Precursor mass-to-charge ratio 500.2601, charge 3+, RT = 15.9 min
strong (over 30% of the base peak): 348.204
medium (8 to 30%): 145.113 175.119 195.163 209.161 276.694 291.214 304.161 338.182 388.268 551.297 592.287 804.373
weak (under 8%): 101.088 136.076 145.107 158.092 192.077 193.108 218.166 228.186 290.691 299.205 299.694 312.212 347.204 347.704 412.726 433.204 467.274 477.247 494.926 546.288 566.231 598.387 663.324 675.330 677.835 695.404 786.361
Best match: (itraq4)-K(itraq4)YDEELEER
Confidence: 0.99
Chemical formula: C59[13C]6H103N15[15N]2O23
Monoisotopic mass: 1497.7555 Da
Species: Homo sapiens
Measured neutral mass: 1497.758 Da
Order not shown by the fragments: none
Fragment matches: 175.119 [y1], 304.161 [y2], 433.204 [y3], 546.288 [y4], 675.330 [y5], 804.373 [y6], 209.161 [b1(2+)], 290.691 [b2(2+)], 695.404 [b3], 348.204 [b3(2+)], 412.726 [b4(2+)], 477.247 [b5(2+)], 158.092 [y1-17], 786.361 [y6-18], 136.076 [imm. Y]

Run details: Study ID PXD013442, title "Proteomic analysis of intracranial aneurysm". Sample source (organism): Homo sapiens. The proteins were cleaved with trypsin. Mass spectrometer LTQ Orbitrap, fragmentation HCD.